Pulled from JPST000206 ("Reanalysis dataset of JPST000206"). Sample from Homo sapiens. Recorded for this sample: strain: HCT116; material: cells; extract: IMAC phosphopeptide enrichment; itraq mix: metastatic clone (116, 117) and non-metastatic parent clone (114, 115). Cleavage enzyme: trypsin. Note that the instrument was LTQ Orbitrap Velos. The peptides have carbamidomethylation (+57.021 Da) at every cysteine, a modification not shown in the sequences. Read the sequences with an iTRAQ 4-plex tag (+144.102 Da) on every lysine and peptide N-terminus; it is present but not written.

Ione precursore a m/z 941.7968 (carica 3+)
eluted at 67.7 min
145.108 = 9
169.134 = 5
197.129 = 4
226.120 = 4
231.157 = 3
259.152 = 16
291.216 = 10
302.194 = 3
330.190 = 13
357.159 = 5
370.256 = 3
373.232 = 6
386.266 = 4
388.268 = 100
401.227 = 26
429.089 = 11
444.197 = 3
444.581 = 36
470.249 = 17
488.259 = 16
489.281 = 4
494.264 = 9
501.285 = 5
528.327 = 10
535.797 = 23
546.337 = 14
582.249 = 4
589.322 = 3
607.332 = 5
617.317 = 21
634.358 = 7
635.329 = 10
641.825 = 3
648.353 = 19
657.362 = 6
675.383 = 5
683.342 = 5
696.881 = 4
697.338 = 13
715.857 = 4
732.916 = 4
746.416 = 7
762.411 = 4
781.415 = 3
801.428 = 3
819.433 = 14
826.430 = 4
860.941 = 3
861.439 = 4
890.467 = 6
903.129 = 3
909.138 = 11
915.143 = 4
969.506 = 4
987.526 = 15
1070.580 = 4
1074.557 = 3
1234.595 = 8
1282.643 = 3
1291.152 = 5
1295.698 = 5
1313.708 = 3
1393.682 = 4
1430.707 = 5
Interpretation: NAASFPLRS(+79.97)PQPVCSPAGSEGTPK (very high, 99%)
Chemical formula: C113[13C]6H192N33[15N]2O40PS; Calculated monoisotopic mass: 2822.3666 Da; Bond coverage: 17 of 23; From protein: Nipped-B-like protein (NIPBL, Q6KC79); Position in protein: 266-289; Organism: Homo sapiens; Observed mass: 2822.369 Da; Order taken from the database: P6-R8, S9-Q11, P12-V13, G21-T22
Fragment annotation: 388.268 (y2), 401.227 (b3), 535.797 (b9-H3PO4++), 617.317 (b5-H2O), 648.353 (b11-H3PO4++), 470.249 (b4-H2O), 259.152 (b1), 488.259 (b4), 987.526 (y9), 546.337 (y4), 819.433 (y7), 330.190 (b2), 697.338 (b11++), 909.138 (prec-H3PO4+++), 635.329 (b5), 291.216 (y1), 528.327 (y4-H2O), 145.108 (whole tag), 494.264 (y9++), 1234.595 (y11), 746.416 (b13-H3PO4++), 657.362 (y5-H2O), 373.232 (a3), 890.467 (y8), 169.134 (int. PV-CO), 607.332 (a5), 1295.698 (b11-H3PO4), 1430.707 (y13), 357.159 (int. PVC), 675.383 (y5), 501.285 (b8++), 715.857 (y13++), 762.411 (y6), 826.430 (b14-H3PO4++), 197.129 (int. PV), 1393.682 (b11), 226.120 (int. PQ), 969.506 (y9-H2O), 696.881 (b12-H3PO4++), 1070.580 (b9-H3PO4), 801.428 (y7-H2O), 302.194 (a2), 370.256 (y2-H2O), 444.197 (int. PVCS), 231.157 (a1), 1074.557 (y10)